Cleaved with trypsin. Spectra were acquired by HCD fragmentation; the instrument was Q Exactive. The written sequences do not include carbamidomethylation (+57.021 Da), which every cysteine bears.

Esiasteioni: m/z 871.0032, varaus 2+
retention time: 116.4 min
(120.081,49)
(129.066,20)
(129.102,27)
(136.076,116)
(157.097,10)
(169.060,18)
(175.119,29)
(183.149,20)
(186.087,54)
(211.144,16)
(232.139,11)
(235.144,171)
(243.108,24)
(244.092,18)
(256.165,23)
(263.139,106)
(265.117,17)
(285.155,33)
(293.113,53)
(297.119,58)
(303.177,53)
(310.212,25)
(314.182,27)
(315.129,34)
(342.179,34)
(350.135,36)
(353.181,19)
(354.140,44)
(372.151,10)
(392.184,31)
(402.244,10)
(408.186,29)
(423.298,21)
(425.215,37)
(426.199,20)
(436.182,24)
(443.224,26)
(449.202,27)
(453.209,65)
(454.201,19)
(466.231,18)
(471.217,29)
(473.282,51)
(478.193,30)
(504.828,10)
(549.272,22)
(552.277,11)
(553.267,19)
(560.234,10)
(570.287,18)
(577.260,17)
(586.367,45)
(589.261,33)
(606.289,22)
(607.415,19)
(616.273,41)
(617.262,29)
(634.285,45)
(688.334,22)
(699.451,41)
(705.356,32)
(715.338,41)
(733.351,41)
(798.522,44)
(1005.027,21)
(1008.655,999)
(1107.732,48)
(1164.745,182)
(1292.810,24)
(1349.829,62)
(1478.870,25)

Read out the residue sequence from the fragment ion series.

Precursor at m/z 871.0032 and 2+, hence neutral mass 1739.992 Da.

y series from the C-terminal end, starting value H2O + H+ (19.018):
y1 175.119: +156.101 = R
y2 232.139: +57.020 = G
y3 303.177: +71.038 = A
y4 402.244: +99.067 = V
y5 473.282: +71.038 = A
y6 586.367: +113.085 = L/I
y7 699.451: +113.084 = L/I
y8 798.522: +99.071 = V
y10 1008.655: +210.133 = maybe L/I + P; order not shown
y11 1107.732: +99.077 = V
y12 1164.745: +57.013 = G
y13 1292.810: +128.065 = Q
y14 1349.829: +57.019 = G
y15 1478.870: +129.041 = E
Remaining mass between the last y ion and MH+: 262.13 = maybe V + Y; order not shown

b-ion series, N-terminus onward, starting at 1.007 (a proton):
b2 263.139: +262.132 = maybe V + Y; order not shown
b3 392.184: +129.045 = E
b4 449.202: +57.018 = G
b5 577.260: +128.058 = Q
b6 634.285: +57.025 = G
b7 733.351: +99.066 = V

What the steps support is (262.132 Da)EGQGV(210.133 Da)VLLAVAGR; they leave the rest open. L is written for L/I.

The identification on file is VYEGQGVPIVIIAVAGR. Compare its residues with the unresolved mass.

VY weighs 262.132, for the gap of 262.132.
PI weighs 210.137, for the gap of 210.133.
The peptide's calculated mass is 1739.993 Da.

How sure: 99%
Annotated peaks: y10 (1008.655); y12 (1164.745); a2 (235.144); Y immonium (136.076); b2 (263.139); y14 (1349.829); int. EGQ-H2O (297.119); int. GQ (186.087); int. YE (293.113); y3 (303.177); y5 (473.282); y11 (1107.732); b6 (634.285); y6 (586.367); y8 (798.522); b7-H2O (715.338); y7 (699.451); b7 (733.351); b6-H2O (616.273); int. YEG (350.135); int. GQGV (342.179); int. EGQ (315.129); int. QGV (285.155); a7 (705.356); b3 (392.184); int. YEGQ (478.193); y1 (175.119); b6-NH3 (617.262); int. GV-CO (129.102); b4 (449.202); y15 (1478.870); int. VPI (310.212); int. GQG (243.108); y13 (1292.810); a6 (606.289); int. PIVI (423.298); int. PI-CO (183.149); int. AG (129.066); int. PIVIIA (607.415); int. YE-CO (265.117); b5 (577.260); int. PI (211.144); y2 (232.139); y4 (402.244); b5-NH3 (560.234); int. GV (157.097); y10++ (504.828); int. EGQG (372.151)